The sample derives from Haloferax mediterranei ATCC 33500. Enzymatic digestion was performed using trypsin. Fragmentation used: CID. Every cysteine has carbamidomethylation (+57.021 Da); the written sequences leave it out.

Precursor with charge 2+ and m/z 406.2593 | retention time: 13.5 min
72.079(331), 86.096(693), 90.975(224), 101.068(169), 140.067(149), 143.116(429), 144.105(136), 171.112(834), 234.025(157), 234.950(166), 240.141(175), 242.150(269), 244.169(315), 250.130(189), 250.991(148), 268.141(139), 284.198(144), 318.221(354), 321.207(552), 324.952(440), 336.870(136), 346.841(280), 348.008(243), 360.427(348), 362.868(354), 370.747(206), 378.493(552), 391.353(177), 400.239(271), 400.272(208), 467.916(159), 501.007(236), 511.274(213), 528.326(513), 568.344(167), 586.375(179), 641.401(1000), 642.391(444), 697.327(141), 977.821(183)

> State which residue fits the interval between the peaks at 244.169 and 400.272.
Observed 156.103, residue mass 156.101, matched to arginine (R).

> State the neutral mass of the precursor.
First m/z − 1.00728, then × 2: 810.504 Da.

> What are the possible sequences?
AVIQRPK - strong

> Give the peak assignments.
244.169 y2
400.272 y3
528.326 y4
641.401 y5
321.207 y5 2+
370.747 y6 2+
171.112 b2
284.198 b3
143.116 a2
242.150 int(IQ)
72.079 imm V
86.096 imm L/I

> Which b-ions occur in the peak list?
b2 and b3.